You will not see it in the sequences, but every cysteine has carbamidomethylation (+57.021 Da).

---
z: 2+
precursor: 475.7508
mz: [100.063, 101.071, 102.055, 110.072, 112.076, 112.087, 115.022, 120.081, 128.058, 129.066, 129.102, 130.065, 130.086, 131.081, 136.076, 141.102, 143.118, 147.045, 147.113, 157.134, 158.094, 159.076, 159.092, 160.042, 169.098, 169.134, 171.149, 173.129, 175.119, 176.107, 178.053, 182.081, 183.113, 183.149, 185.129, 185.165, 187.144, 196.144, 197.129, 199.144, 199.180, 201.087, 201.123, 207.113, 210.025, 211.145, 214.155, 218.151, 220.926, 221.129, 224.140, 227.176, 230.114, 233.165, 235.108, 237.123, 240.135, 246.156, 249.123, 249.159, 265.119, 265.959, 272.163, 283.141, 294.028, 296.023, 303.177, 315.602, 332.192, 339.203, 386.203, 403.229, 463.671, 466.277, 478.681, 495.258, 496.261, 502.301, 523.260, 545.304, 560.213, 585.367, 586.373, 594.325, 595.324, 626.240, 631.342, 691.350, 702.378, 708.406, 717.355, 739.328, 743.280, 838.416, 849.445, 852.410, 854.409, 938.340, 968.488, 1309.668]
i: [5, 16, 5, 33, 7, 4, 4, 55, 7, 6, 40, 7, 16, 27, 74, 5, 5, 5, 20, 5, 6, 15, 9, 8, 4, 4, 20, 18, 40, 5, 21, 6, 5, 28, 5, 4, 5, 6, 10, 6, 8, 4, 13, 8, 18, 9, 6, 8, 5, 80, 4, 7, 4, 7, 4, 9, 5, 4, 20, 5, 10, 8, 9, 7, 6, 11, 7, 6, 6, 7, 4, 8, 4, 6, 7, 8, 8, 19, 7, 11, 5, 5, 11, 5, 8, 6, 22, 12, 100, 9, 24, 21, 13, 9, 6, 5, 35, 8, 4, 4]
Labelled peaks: {"Imm-E": 102.055, "Imm-R-17": 112.087, "Imm-F": 120.081, "y1-17": 158.094, "y1": 175.119, "a2": 221.129, "b2": 249.123, "y3-17": 386.203, "y3": 403.229, "y4": 502.301, "y5": 631.342, "y6": 702.378, "y7": 849.445}
Peptide call: TFAEVLDR
Certainty: very strong, 99%
PTMs: none; Calculated monoisotopic mass: 949.4869 Da; Explained intensity: 29%; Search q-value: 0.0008; Order taken from the database: L6-D7

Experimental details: Enzyme used for proteolysis: trypsin. Where isotope peaks gave a fragment's charge, it was converted to its singly charged m/z.